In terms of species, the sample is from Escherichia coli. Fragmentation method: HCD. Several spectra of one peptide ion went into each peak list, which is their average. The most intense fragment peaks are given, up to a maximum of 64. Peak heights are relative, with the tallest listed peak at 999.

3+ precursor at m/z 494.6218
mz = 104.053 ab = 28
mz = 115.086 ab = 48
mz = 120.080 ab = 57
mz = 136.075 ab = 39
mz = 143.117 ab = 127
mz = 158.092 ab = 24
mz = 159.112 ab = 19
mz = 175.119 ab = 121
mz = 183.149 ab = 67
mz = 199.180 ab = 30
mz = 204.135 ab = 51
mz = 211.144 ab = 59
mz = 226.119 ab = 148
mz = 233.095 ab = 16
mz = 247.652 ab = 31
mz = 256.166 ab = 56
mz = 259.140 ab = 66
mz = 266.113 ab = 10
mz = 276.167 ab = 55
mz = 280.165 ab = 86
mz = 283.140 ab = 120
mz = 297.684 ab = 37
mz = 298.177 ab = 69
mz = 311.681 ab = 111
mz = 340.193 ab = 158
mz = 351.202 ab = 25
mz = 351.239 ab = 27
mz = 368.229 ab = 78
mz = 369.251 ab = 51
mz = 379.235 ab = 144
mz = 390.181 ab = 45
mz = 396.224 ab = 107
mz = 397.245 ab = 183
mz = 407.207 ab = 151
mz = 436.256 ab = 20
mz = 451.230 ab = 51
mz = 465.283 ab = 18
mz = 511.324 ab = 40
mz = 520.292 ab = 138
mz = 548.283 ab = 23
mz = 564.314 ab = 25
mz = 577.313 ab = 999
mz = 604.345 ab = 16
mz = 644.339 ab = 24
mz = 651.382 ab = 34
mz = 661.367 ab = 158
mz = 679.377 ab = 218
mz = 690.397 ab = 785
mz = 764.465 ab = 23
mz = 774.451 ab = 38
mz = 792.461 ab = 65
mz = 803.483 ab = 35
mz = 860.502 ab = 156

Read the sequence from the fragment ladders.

The precursor ion (m/z 494.6218, charge 3+) has a neutral mass of 1480.844 Da.

Take water plus a proton (19.018) as the start and read the y series from the C-terminus:
y1 175.119: +156.101 = R
y2 276.167: +101.048 = T
y3 407.207: +131.040 = M
y4 520.292: +113.085 = L/I
y5 577.313: +57.021 = G
y6 690.397: +113.084 = L/I
y7 803.483: +113.086 = L/I
y8 860.502: +57.019 = G
Subtract the last y ion from the whole peptide (MH+): 621.35 = residues not identified by this step

The b ions, taken from the N-terminus, build up from a proton (1.007):
b2 211.144: +210.137 = a gap consistent with L/I + P
b3 298.177: +87.033 = S
b4 397.245: +99.068 = V
b(n) 679.377: +282.132 = residues not identified by this step
b(n) 792.461: +113.084 = L/I

b 397.245 plus y 860.502 differs from the neutral mass plus two protons by 225.11 = a gap consistent with P + Q

Combined: [210.137 Da]SV[225.11 Da]GLLGLMTR. These steps give only the mass of each gap. I and L are not distinguished.

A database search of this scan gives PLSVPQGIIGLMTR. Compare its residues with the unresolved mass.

PL weighs 210.137, for the gap of 210.137.
PQ weighs 225.111, for the gap of 225.11.
Total: 1480.844 Da calculated, 1480.844 Da from the precursor.

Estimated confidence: high
Fragment ions:
ion	m/z
imm(M)	104.053
y1-NH3	158.092
y1	175.119
a2	183.149
b2	211.144
internal PQ	226.119
internal MT	233.095
y2-NH3	259.140
y2	276.167
b3-H2O	280.165
internal PQG	283.140
b3	298.177
a4	369.251
b4-H2O	379.235
y3-NH3	390.181
internal PQGI	396.224
b4	397.245
y3	407.207
y4	520.292
y5	577.313
b6-H2O	604.345
a7	651.382
b7-H2O	661.367
b7	679.377
y6	690.397
a8	764.465
b8-H2O	774.451
b8	792.461
y7	803.483
y8	860.502